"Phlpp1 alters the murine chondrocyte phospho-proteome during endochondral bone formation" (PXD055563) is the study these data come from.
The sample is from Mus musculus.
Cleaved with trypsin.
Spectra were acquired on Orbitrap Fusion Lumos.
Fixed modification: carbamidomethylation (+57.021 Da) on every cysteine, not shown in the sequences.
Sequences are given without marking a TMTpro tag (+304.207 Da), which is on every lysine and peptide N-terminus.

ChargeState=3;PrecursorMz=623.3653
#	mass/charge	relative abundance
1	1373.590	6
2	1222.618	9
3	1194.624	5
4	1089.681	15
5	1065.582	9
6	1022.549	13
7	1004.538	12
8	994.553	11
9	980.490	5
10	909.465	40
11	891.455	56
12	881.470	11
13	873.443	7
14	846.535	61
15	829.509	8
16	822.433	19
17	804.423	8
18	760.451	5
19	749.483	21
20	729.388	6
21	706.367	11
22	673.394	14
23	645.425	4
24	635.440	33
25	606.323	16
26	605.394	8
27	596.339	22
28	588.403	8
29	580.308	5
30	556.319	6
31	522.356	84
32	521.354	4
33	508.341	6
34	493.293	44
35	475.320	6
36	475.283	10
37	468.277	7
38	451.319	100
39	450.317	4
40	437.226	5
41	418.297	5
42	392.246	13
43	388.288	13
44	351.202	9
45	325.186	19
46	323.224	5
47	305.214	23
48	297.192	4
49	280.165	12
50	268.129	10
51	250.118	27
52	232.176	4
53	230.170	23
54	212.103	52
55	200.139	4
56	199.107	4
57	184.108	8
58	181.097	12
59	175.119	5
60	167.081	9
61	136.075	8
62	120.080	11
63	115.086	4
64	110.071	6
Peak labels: [(181.097, "internal-PT-H2O"), (184.108, "internal-PN-CO"), (199.107, "internal-PT"), (212.103, "internal-PN"), (305.214, "intact tag"), (325.186, "internal-LPN"), (392.246, "b1"), (451.319, "y1"), (475.283, "b2-H2O"), (493.293, "b2"), (522.356, "y2"), (596.339, "a3"), (606.323, "b3-H2O"), (635.440, "y3"), (749.483, "y4"), (804.423, "b5-H2O"), (822.433, "b5"), (829.509, "y5-NH3"), (846.535, "y5"), (881.470, "a6"), (891.455, "b6-H2O"), (909.465, "b6"), (994.553, "a7"), (1004.538, "b7-H2O"), (1022.549, "b7")]
Call: STMPTSLPNLAK (very high, 99%)
Molecular formula: C70[13C]14H144N16[15N]4O24S
Mass error: +0.4 ppm
Bond coverage: 9 of 11
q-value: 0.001
Protein: Neurogenic locus notch homolog protein 2 (Notch2, O35516)
Position in protein: 2111-2122
Measured neutral mass: 1867.074 Da